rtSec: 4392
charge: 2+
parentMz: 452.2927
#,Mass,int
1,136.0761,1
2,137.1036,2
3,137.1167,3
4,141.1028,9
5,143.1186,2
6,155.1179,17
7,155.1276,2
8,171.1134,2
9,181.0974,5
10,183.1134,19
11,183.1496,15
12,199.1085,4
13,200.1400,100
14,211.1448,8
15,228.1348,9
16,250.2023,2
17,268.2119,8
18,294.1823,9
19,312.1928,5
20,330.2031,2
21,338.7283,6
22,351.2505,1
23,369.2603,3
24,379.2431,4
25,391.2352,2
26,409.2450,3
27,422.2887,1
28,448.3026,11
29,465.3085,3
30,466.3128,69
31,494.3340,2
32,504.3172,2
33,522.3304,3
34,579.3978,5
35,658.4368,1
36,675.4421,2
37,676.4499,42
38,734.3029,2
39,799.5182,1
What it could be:
1. NIPIPTLK[Label:13C(6)15N(2)] (near certain)
PTMs: a heavy SILAC label on K8
Molecular formula: C36[13C]6H74N8[15N]2O11
Theoretical neutral mass: 902.5681 Da
Precursor error: +3.1 ppm
Bond coverage: 6 of 7
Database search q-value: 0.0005
Stretches of unproven order: N1-I2
Annotation:
137.12	y1-H2O
155.13	y1
171.11	internal PT-CO
181.10	internal PT-H2O
183.15	internal IP-CO
199.11	internal PT
200.14	a2
211.14	internal IP
228.13	b2
250.20	y2-H2O
268.21	y2
294.18	internal IPT-H2O
312.19	internal IPT
338.73	y6^2
351.25	y3-H2O
369.26	y3
409.25	internal PIPT
448.30	y4-H2O
466.31	y4
522.33	internal PIPTL
579.40	y5
658.44	y6-H2O
676.45	y6

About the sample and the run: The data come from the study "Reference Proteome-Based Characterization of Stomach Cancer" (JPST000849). Biological source: Homo sapiens. Sample details: strain: MKN-74; material: cells; health: stomach cancer; fraction: fraction 7. Digested with trypsin. Acquisition details: instrument Q Exactive, fragmentation HCD.